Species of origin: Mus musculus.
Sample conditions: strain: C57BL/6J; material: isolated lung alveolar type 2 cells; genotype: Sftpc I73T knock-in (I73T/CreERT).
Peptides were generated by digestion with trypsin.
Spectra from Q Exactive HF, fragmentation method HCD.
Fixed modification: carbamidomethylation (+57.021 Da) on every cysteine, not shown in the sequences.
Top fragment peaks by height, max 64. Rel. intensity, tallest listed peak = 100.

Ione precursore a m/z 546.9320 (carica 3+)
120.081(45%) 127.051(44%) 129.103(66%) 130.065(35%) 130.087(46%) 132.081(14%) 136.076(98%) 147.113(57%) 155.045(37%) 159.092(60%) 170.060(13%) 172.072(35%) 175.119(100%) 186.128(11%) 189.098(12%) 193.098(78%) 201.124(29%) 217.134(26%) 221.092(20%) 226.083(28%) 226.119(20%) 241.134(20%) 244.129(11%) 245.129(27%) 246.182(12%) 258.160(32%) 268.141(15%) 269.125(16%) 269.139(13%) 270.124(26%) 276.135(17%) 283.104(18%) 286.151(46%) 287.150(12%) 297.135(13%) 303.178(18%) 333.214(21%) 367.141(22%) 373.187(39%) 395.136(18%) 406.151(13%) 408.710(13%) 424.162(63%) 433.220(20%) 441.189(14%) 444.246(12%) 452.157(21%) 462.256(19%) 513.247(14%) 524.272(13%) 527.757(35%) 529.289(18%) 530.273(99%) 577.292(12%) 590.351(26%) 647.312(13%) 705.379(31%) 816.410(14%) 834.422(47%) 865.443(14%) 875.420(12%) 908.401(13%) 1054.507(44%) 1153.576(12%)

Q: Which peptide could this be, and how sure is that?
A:
1. GNQWVGYEDKESVK (prob. 0.99)

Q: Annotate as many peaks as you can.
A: 136.076 (imm Y); 129.103 (y1-H2O+); 159.092 (imm W); 147.113 (y1+); 834.422 (y7+); 130.087 (y1-NH3+); 1054.507 (y9+); 155.045 (b2-NH3+); 527.757 (y9++); 172.072 (b2+); 705.379 (y6+); 590.351 (y5+); 333.214 (y3+); 462.256 (y4+); 283.104 (b3-NH3+); 816.410 (y7-H2O+); 408.710 (y7-H2O++); 577.292 (y10++); 444.246 (y4-H2O+); 1153.576 (y10+); 246.182 (y2+)